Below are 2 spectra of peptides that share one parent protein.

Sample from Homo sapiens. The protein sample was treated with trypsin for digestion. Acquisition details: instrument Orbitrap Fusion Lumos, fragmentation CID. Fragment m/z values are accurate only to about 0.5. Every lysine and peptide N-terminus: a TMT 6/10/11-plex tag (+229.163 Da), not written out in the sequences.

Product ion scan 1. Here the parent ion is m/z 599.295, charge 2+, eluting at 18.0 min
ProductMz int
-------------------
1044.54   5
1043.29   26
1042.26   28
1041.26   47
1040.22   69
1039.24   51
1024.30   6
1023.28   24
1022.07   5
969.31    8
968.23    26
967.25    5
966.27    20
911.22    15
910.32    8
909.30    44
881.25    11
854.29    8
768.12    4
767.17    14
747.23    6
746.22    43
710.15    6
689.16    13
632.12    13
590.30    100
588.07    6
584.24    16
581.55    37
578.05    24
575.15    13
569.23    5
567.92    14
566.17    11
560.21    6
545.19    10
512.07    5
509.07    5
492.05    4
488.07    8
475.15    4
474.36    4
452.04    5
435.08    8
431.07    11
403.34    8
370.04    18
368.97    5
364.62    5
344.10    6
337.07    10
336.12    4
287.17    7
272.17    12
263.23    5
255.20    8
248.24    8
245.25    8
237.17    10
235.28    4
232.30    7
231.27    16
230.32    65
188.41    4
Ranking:
* GGSGGSGGYGGR (99%)
Fragment assignments:
287.17  b1
344.10  b2
431.07  b3
435.08  y4-NH3
452.04  y4
488.07  b4
492.05  y5-NH3
509.07  y5
545.19  b5
566.17  y6
590.30  prec-H2O++
632.12  b6
689.16  b7
710.15  y8
746.22  b8
747.23  b8 isotope
767.17  y9
768.12  y9 isotope
854.29  y10
881.25  a9
909.30  b9
910.32  b9 isotope
911.22  y11
966.27  b10
967.25  b10 isotope
1023.28  b11
1024.30  b11 isotope

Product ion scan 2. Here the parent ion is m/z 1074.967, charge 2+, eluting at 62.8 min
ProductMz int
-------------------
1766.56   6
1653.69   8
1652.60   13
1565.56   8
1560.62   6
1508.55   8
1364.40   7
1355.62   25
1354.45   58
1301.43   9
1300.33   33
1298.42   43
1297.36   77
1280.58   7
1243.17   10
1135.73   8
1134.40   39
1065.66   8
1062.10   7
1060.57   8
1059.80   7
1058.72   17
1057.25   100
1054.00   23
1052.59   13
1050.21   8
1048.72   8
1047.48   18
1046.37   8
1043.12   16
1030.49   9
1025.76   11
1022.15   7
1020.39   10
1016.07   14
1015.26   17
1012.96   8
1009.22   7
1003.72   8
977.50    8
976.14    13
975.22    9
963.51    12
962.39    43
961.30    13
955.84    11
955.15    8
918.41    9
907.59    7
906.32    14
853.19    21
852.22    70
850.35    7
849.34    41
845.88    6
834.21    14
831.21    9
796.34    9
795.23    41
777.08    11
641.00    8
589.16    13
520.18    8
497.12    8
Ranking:
* NMGGPYGGGNYGPGGSGGSGGY (99%)
Fragment assignments:
497.12  y6
589.16  b4
641.00  y8
795.23  y10
796.34  y10 isotope
831.21  b6-H2O
834.21  y11-H2O
849.34  b6
850.35  b6 isotope
852.22  y11
853.19  y11 isotope
906.32  b7
1015.26  y12
1016.07  y12 isotope
1020.39  b9
1065.66  prec-H2O++
1134.40  b10
1280.58  b11-NH3
1297.36  b11
1298.42  b11 isotope
1300.33  y16
1301.43  y16 isotope
1354.45  b12
1355.62  b12 isotope
1508.55  b14
1560.62  y18
1565.56  b15
1652.60  b16
1653.69  b16 isotope
1766.56  b18

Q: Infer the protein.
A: Heterogeneous nuclear ribonucleoproteins A2/B1 (HNRNPA2B1, P22626).

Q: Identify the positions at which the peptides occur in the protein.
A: NMGGPYGGGNYGPGGSGGSGGY (326-347), GGSGGSGGYGGR (339-350).

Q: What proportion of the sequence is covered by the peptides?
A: 7% coverage, from 25 of 353 residues.